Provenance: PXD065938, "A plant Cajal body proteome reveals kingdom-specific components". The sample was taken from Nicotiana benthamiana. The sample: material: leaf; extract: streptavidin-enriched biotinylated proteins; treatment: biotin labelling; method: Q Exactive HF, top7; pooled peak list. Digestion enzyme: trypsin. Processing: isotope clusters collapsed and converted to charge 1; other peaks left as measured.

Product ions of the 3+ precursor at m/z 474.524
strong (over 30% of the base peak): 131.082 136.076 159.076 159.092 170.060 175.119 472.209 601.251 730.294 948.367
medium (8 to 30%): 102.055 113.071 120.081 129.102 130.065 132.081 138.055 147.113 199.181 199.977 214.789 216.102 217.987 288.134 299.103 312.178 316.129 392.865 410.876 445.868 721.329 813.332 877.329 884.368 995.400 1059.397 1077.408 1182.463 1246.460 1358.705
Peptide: GTWEAM(ox)EEC(cam)HR - 99%
Monoisotopic mass: 1420.5500 Da
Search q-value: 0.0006
Explained peaks: 175.119 y1, 312.178 y2, 472.209 y3, 601.251 y4, 730.294 y5, 877.329 y6, 948.367 y7, 1077.408 y8, 159.076 b2, 813.332 y6-64, 884.368 y7-64, 1059.397 y8-18, 1246.460 y9-17, 131.082 a2, 288.134 int TW, 316.129 int WE, 102.055 immonium E, 159.092 immonium W